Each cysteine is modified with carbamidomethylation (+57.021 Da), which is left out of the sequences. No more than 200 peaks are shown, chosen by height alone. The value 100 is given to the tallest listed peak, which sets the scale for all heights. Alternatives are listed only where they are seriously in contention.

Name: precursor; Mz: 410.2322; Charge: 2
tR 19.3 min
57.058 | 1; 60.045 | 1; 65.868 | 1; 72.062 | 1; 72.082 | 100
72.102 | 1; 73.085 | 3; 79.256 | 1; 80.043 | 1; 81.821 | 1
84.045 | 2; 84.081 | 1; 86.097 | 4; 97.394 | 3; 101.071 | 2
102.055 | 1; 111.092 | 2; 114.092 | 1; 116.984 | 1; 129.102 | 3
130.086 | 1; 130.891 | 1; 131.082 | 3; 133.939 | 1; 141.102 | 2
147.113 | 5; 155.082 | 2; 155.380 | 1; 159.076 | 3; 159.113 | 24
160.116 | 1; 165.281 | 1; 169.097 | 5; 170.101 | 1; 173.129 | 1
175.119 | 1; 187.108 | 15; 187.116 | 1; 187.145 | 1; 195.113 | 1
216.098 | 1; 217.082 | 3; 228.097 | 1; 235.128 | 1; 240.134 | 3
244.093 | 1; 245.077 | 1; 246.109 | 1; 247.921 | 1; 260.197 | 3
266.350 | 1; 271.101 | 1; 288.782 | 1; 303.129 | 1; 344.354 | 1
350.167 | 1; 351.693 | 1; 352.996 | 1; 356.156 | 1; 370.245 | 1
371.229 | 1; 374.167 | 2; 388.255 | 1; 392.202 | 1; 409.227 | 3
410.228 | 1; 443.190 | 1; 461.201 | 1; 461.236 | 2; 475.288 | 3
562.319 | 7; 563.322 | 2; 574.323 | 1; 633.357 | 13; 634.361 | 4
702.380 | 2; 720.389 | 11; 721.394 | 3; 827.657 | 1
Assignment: VSASSQLK
Conf.: very strong
Runners-up: n/a
Theoretical neutral mass: 818.4498 Da
Error: +0.1 ppm
Explained intensity: 87%
Backbone bonds with an ion: 7 of 7
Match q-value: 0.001
Source protein: 6-phosphogluconate dehydrogenase, decarboxylating (PLOB_00028950, A0ABN8NX24)
Protein positions: 335-342
Organism: Porites lobata
Precursor neutral mass: 818.450 Da
Order taken from the database: none
Peak assignments:
  72.08 immonium V
  159.11 a2
  187.11 b2
  633.36 y6
  720.39 y7
  562.32 y5
  169.10 b2-H2O
  147.11 y1
  86.10 immonium L/I
  634.36 y6 isotope
  159.08 int. SA
  131.08 int. SA-CO
  721.39 y7 isotope
  240.13 b3-H2O
  73.09 immonium V isotope
  260.20 y2
  475.29 y4
  129.10 y1-H2O
  563.32 y5 isotope
  101.07 immonium Q
  374.17 int. ASSQ
  702.38 y7-H2O
  84.05 immonium Q-NH3
  60.05 immonium S
  303.13 int. SSQ
  130.09 y1-NH3
  216.10 int. SQ
  84.08 immonium K-NH3
  351.69 y7-H2O 2+
  228.10 int. SAS-H2O
  371.23 y3-NH3
  370.25 y3-H2O
  160.12 a2 isotope
  246.11 int. SAS
  170.10 b2-H2O isotope
  388.26 y3

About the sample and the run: The sample is from Porites lobata. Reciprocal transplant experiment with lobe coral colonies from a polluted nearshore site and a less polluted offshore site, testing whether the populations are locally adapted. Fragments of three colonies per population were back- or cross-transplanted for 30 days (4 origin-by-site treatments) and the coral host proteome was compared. Coral host S9 fraction in 6 M urea, centrifuged to remove zooxanthellae; reduced, alkylated, trypsin-digested; nanoLC C18 (5-35% acetonitrile, 90 min) on Q Exactive, top-20 DDA, triplicate injections, QC every 5th injection. Recorded for this sample: material: coral fragment; extract: host S9 post-mitochondrial protein fraction, tryptic digest. The peptides come from proteins digested with trypsin. Instrument: Q Exactive, HCD.